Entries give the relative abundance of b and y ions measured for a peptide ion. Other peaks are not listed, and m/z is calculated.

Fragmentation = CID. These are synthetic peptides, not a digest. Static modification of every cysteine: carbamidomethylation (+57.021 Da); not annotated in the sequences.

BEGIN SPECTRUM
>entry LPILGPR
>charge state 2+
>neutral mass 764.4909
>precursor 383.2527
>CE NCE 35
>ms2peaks
652.414; 11 <y6+>
555.361; 34 <y5+>
494.334; 1 <b5+>
442.277; 27 <y4+>
437.312; 11 <b4+>
329.193; 33 <y3+>
326.711; 100 <y6++>
324.228; 15 <b3+>
278.184; 6 <y5++>
272.172; 2 <y2+>
211.144; 14 <b2+>
END SPECTRUM

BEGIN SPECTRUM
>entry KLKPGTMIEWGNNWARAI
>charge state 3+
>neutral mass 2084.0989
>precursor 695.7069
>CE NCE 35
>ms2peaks
1241.671; 5 <b11+>
1216.586; 15 <y10+>
1184.650; 5 <b10+>
1087.543; 43 <y9+>
998.570; 47 <b9+>
979.009; 47 <y17++>
977.509; 65 <b17++>
941.991; 55 <b16++>
922.467; 23 <y16++>
901.464; 97 <y8+>
869.528; 25 <b8+>
863.940; 63 <b15++>
858.420; 75 <y15++>
844.442; 40 <y7+>
828.422; 70 <b14++>
809.893; 5 <y14++>
756.444; 15 <b7+>
735.382; 47 <b13++>
730.399; 30 <y6+>
678.361; 100 <b12++>
665.339; 23 <y11++>
625.403; 10 <b6+>
621.339; 45 <b11++>
616.357; 63 <y5+>
608.797; 10 <y10++>
592.828; 63 <b10++>
544.275; 55 <y9++>
524.355; 3 <b5+>
499.789; 30 <b9++>
451.236; 5 <y8++>
435.267; 8 <b8++>
430.277; 65 <y4+>
422.725; 5 <y7++>
378.725; 5 <b7++>
370.281; 20 <b3+>
359.240; 35 <y3+>
242.186; 12 <b2+>
END SPECTRUM

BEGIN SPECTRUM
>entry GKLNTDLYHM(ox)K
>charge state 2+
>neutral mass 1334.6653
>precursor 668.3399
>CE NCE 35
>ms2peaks
1189.567; 11 <b10+>
1150.556; 33 <y9+>
1042.532; 50 <b9+>
1037.472; 56 <y8+>
923.429; 33 <y7+>
905.473; 33 <b8+>
822.381; 28 <y6+>
742.409; 17 <b7+>
707.354; 56 <y5+>
639.829; 100 <y10++>
629.325; 56 <b6+>
595.287; 61 <b10++>
594.270; 39 <y4+>
575.782; 44 <y9++>
521.769; 28 <b9++>
519.240; 6 <y8++>
514.298; 6 <b5+>
431.207; 28 <y3+>
413.251; 11 <b4+>
371.708; 6 <b7++>
299.208; 17 <b3+>
294.148; 28 <y2+>
END SPECTRUM

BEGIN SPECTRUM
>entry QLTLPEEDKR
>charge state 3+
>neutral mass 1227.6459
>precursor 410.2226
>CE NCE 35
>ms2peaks
494.259; 26 <y8++>
443.735; 17 <y7++>
387.193; 100 <y6++>
152.111; 4 <y2++>
END SPECTRUM

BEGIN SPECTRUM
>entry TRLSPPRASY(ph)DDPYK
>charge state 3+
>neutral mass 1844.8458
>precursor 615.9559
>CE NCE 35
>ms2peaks
850.377; 7 <b14++>
794.856; 1 <y13++>
768.846; 2 <b13++>
720.319; 100 <b12++>
694.798; 1 <y11++>
662.806; 12 <b11++>
605.292; 1 <b10++>
597.745; 9 <y9++>
522.256; 4 <y4+>
484.176; 1 <y7++>
458.272; 4 <b4+>
440.660; 2 <y6++>
407.229; 34 <y3+>
404.743; 4 <b7++>
371.240; 2 <b3+>
310.176; 2 <y2+>
258.156; 1 <b2+>
END SPECTRUM

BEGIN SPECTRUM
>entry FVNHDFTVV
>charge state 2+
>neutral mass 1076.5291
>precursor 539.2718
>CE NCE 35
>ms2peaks
960.457; 40 <b8+>
861.389; 36 <b7+>
831.400; 4 <y7+>
760.341; 8 <b6+>
613.273; 2 <b5+>
498.246; 2 <b4+>
480.732; 100 <b8++>
465.271; 1 <y4+>
431.198; 15 <b7++>
416.203; 1 <y7++>
318.202; 2 <y3+>
217.155; 6 <y2+>
END SPECTRUM

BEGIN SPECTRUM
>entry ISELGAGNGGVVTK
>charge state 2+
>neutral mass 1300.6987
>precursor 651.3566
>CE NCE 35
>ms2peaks
1188.622; 2 <y13+>
1155.600; 10 <b13+>
1101.590; 6 <y12+>
1054.553; 21 <b12+>
972.547; 27 <y11+>
955.484; 15 <b11+>
859.463; 100 <y10+>
856.416; 1 <b10+>
802.442; 32 <y9+>
799.394; 2 <b9+>
742.373; 6 <b8+>
731.405; 69 <y8+>
674.383; 14 <y7+>
628.330; 8 <b7+>
594.815; 10 <y13++>
571.309; 18 <b6+>
560.340; 16 <y6+>
551.299; 14 <y12++>
503.319; 6 <y5+>
500.271; 7 <b5+>
486.777; 4 <y11++>
446.297; 3 <y4+>
443.250; 20 <b4+>
430.235; 2 <y10++>
347.229; 18 <y3+>
330.166; 18 <b3+>
248.160; 13 <y2+>
201.123; 2 <b2+>
END SPECTRUM

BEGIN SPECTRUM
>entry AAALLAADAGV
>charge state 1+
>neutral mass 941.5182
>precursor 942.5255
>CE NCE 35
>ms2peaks
825.446; 95 <b10+>
800.451; 2 <y9+>
768.425; 100 <b9+>
729.414; 4 <y8+>
697.388; 39 <b8+>
616.330; 4 <y7+>
582.361; 22 <b7+>
511.324; 18 <b6+>
503.246; 4 <y6+>
440.287; 5 <b5+>
327.203; 2 <b4+>
END SPECTRUM

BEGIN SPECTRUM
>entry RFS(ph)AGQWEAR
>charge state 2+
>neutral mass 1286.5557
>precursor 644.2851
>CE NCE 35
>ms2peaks
1131.462; 5 <y9+>
1113.451; 11 <b9+>
1042.414; 50 <b8+>
984.393; 32 <y8+>
913.372; 12 <b7+>
817.395; 100 <y7+>
746.358; 44 <y6+>
727.292; 16 <b6+>
689.337; 11 <y5+>
599.234; 12 <b5+>
566.235; 21 <y9++>
561.278; 23 <y4+>
557.229; 4 <b9++>
542.212; 7 <b4+>
521.711; 1 <b8++>
471.175; 3 <b3+>
457.189; 1 <b7++>
409.201; 2 <y7++>
375.199; 15 <y3+>
304.177; 40 <b2+>
246.156; 89 <y2+>
END SPECTRUM

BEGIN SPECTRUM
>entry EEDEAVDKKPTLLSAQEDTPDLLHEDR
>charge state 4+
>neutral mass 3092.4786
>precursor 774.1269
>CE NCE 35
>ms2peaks
1468.753; 2 <b13+>
1355.669; 1 <b12+>
1339.612; 5 <y11+>
1296.169; 1 <y23++>
1269.626; 10 <b23++>
1260.651; 6 <y22++>
1213.084; 10 <b22++>
1211.116; 11 <y21++>
1210.570; 10 <y10+>
1156.542; 25 <b21++>
1153.603; 1 <y20++>
1141.537; 1 <b10+>
1095.543; 17 <y9+>
1089.556; 12 <y19++>
1050.503; 23 <b19++>
1044.484; 14 <b9+>
1025.508; 44 <y18++>
999.979; 77 <b18++>
994.495; 62 <y8+>
988.819; 6 <y26+++>
976.982; 10 <y17++>
973.796; 16 <b26+++>
945.805; 21 <y25+++>
942.465; 12 <b17++>
935.454; 21 <b25+++>
926.458; 19 <y16++>
916.389; 6 <b8+>
907.463; 19 <y24+++>
897.442; 12 <y7+>
892.440; 11 <b24+++>
877.944; 20 <b16++>
869.916; 44 <y15++>
864.449; 26 <y23+++>
840.770; 33 <y22+++>
813.374; 100 <y14++>
807.747; 19 <y21+++>
788.294; 12 <b7+>
782.416; 21 <y6+>
778.396; 1 <b14++>
734.880; 28 <b13++>
734.339; 17 <y12++>
726.706; 44 <y19+++>
700.671; 19 <b19+++>
684.008; 41 <y18+++>
678.338; 16 <b12++>
673.268; 12 <b6+>
670.310; 31 <y11++>
669.331; 35 <y5+>
666.988; 5 <b18+++>
651.657; 5 <y17+++>
628.646; 5 <b17+++>
617.974; 2 <y16+++>
605.789; 17 <y10++>
585.632; 2 <b16+++>
580.280; 2 <y15+++>
574.199; 9 <b5+>
571.272; 4 <b10++>
556.247; 99 <y4+>
548.275; 85 <y9++>
542.946; 4 <b15+++>
542.585; 2 <y14+++>
513.574; 5 <y13+++>
503.162; 5 <b4+>
497.751; 59 <y8++>
489.895; 4 <y12+++>
458.698; 1 <b8++>
452.561; 1 <b12+++>
449.225; 4 <y7++>
419.188; 21 <y3+>
414.866; 2 <b11+++>
404.195; 2 <y10+++>
391.711; 15 <y6++>
374.119; 5 <b3+>
365.852; 1 <y9+++>
335.169; 2 <y5++>
290.146; 15 <y2+>
278.627; 7 <y4++>
END SPECTRUM

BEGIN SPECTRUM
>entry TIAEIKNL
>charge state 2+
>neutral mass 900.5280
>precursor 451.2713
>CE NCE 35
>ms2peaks
770.441; 5 <b7+>
687.404; 100 <y6+>
656.398; 4 <b6+>
616.366; 9 <y5+>
528.303; 6 <b5+>
487.324; 10 <y4+>
415.219; 7 <b4+>
374.240; 7 <y3+>
344.205; 2 <y6++>
286.176; 7 <b3+>
246.145; 3 <y2+>
215.139; 34 <b2+>
END SPECTRUM

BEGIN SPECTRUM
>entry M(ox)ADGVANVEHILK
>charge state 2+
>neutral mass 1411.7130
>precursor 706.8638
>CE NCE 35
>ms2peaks
1266.615; 12 <b12+>
1265.685; 2 <y12+>
1194.648; 10 <y11+>
1153.531; 10 <b11+>
1079.621; 27 <y10+>
1040.447; 5 <b10+>
1022.599; 7 <y9+>
923.531; 73 <y8+>
903.388; 4 <b9+>
852.494; 24 <y7+>
774.345; 5 <b8+>
738.451; 11 <y6+>
675.277; 100 <b7+>
639.382; 17 <y5+>
633.811; 3 <b12++>
597.828; 13 <y11++>
577.269; 4 <b11++>
561.234; 5 <b6+>
540.314; 11 <y10++>
520.727; 3 <b10++>
511.803; 3 <y9++>
510.340; 13 <y4+>
490.197; 10 <b5+>
462.269; 9 <y8++>
426.751; 1 <y7++>
391.128; 5 <b4+>
373.281; 4 <y3+>
334.107; 7 <b3+>
260.197; 5 <y2+>
219.080; 3 <b2+>
END SPECTRUM